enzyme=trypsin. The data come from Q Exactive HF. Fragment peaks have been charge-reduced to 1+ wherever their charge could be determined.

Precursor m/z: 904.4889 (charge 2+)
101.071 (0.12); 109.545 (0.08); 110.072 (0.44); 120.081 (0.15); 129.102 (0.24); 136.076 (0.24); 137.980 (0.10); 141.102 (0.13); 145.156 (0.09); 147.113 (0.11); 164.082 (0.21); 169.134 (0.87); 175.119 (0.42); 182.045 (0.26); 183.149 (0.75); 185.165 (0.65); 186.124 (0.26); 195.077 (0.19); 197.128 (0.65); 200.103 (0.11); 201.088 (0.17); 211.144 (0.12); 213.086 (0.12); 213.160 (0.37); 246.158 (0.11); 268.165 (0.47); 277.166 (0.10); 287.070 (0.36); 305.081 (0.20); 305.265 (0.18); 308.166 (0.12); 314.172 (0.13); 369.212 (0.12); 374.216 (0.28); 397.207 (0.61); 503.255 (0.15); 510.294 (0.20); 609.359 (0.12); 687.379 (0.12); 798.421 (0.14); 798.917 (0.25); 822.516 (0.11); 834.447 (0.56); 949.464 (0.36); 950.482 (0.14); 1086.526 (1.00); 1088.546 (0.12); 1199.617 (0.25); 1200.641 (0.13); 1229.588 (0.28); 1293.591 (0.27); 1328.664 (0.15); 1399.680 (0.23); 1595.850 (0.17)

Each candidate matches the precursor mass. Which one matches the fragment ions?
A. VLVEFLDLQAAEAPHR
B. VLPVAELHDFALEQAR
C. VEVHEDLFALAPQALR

Which one? B, VLPVAELHDFALEQAR. Matched b and y ions per candidate: 3 for A, 14 for B and 1 for C.

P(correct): 0.99
Interpreted peaks:
Q immonium	101.071
H immonium	110.072
F immonium	120.081
y1	175.119
a2	185.165
b2	213.160
y2	246.158
internal PVA	268.165
internal AEL	314.172
y3	374.216
internal PVAE	397.207
y4	503.255
internal PVAEL	510.294
b6	609.359
y6	687.379
y14 2+	798.421
y14 2+ isotope	798.917
y7	834.447
y8	949.464
y9	1086.526
y10	1199.617
y11	1328.664
y12	1399.680